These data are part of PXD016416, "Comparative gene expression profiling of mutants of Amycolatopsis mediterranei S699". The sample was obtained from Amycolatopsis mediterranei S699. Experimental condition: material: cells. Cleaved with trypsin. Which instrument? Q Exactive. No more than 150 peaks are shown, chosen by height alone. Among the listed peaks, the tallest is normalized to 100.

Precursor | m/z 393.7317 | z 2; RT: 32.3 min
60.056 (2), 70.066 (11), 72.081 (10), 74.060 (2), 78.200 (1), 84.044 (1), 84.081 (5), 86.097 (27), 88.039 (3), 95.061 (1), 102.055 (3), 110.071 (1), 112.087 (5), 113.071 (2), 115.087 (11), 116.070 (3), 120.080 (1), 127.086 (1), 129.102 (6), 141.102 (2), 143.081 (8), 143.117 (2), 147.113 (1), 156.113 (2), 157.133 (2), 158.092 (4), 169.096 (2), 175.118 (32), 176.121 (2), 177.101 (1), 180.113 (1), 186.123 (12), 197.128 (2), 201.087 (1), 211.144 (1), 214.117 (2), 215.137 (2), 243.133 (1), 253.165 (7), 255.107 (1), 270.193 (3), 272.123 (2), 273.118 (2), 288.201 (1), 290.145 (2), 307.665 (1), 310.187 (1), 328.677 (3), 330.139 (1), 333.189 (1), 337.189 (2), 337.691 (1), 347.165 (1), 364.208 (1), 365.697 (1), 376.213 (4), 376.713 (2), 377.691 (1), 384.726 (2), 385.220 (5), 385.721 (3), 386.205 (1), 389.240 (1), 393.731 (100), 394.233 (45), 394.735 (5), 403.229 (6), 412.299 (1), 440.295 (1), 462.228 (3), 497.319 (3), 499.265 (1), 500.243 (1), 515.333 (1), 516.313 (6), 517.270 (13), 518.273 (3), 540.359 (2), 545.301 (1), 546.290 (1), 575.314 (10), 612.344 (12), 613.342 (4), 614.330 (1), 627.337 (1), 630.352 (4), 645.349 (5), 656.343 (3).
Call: LRGLGDR (confidence 0.95)
Theoretical neutral mass: 785.4508 Da
Bond coverage: 5 of 6
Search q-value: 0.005
Observed mass: 785.449 Da
Fragment assignments:
mz,ion
175.118,y1
290.145,y2
347.165,y3
517.270,y5
337.189,y6(2+)
270.193,b2
440.295,b4
497.319,b5
612.344,b6
158.092,y1-NH3
273.118,y2-NH3
330.139,y3-NH3
499.265,y5-H2O
500.243,y5-NH3
656.343,y6-NH3
328.677,y6-NH3(2+)
253.165,b2-NH3
310.187,b3-NH3
412.299,a4
384.726,p-H2O(2+)
385.220,p-NH3(2+)
393.731,p(2+)
86.097,Imm-L/I
88.039,Imm-D
112.087,Imm-R-NH3
176.121,y1 M+1
337.691,y6(2+) M+1
385.721,p-NH3(2+) M+1
394.233,p(2+) M+1
394.735,p(2+) M+2
518.273,y5 M+1
613.342,b6 M+1